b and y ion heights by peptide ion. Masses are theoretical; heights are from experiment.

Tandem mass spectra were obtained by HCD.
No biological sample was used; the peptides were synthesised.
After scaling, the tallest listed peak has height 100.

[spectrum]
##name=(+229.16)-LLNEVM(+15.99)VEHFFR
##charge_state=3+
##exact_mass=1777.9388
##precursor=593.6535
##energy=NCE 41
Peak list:
175.119;22 y1|303.661;12 y4^2|
322.187;14 y2|343.254;43 b1|
368.182;2 y5^2|417.716;1 y6^2|
456.338;40 b2|469.256;26 y3|
570.381;74 b3|606.315;45 y4|
699.424;100 b4|735.357;28 y5|
798.492;24 b5|834.426;22 y6|
945.528;5 b6

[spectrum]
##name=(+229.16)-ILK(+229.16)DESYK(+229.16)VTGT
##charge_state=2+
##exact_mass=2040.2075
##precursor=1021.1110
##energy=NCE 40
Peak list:
343.254;100 b1|456.338;45 b2|
572.853;5 b6^2|654.384;3 b7^2|
734.461;21 y5|793.445;2 y10^2|
813.596;28 b3|833.013;50 b8^2|
849.988;6 y11^2|882.547;9 b9^2|
897.524;10 y6|928.623;71 b4|
933.071;4 b10^2|961.582;5 b11^2|
984.556;10 y7|1057.666;21 b5|
1113.599;11 y8|1144.698;19 b6|
1228.626;8 y9|1307.761;13 b7

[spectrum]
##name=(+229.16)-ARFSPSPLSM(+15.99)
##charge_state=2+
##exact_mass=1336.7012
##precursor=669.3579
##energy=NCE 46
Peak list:
166.053;98 y1|253.085;80 y2|
301.207;35 b1|366.169;4 y3|
394.734;17 b5^2|438.250;100 b6^2|
457.308;46 b2|463.222;9 y4|
486.777;74 b7^2|543.319;28 b8^2|
586.835;4 b9^2|604.377;15 b3|
691.409;52 b4|788.462;13 b5|
875.494;83 b6|972.546;11 b7|
1085.630;2 b8

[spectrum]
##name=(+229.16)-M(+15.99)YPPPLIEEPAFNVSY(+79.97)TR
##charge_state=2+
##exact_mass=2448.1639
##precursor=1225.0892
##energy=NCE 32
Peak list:
175.119;11 y1|276.167;3 y2|
377.206;63 b1|519.196;3 y3|
540.269;100 b2|606.228;11 y4|
637.322;17 b3|705.297;5 y5|
819.340;7 y6|858.406;3 y14^2|
906.932;19 y15^2|944.511;7 b6|
955.458;36 y16^2|966.408;5 y7|
1036.990;4 y17^2|1057.595;5 b7|
1134.498;41 y9|1186.638;5 b8|
1263.541;5 y10|1315.681;6 b9|
1392.583;6 y11|1505.667;5 y12|
1618.751;3 y13|1909.910;16 y16

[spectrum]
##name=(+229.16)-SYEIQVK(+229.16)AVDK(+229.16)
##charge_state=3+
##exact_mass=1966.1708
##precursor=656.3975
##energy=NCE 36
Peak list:
317.202;19 b1|376.276;100 y1|
480.266;9 b2|491.303;27 y2|
509.837;20 y5^2|559.371;19 y6^2|
590.371;20 y3|609.308;49 b3|
623.400;17 y7^2|653.892;41 b7^2|
661.408;38 y4|679.942;21 y8^2|
689.411;26 b8^2|722.392;25 b4|
738.945;18 b9^2|744.464;13 y9^2|
796.458;72 b10^2|825.995;20 y10^2|
850.451;35 b5|949.519;19 b6|
1018.666;15 y5|1117.734;7 y6|
1245.793;5 y7|1476.883;2 b9

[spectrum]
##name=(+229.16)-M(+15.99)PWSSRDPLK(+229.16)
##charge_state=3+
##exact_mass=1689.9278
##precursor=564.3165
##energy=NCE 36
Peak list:
293.710;11 y3^2|351.223;2 y4^2|
376.276;34 y1|377.206;12 b1|
429.274;7 y5^2|489.360;13 y2|
495.755;3 b6^2|516.306;3 y7^2|
553.269;18 b7^2|586.413;100 y3|
609.346;3 y8^2|657.872;63 y9^2|
660.338;3 b3|701.440;13 y4|
747.370;3 b4|834.402;1 b5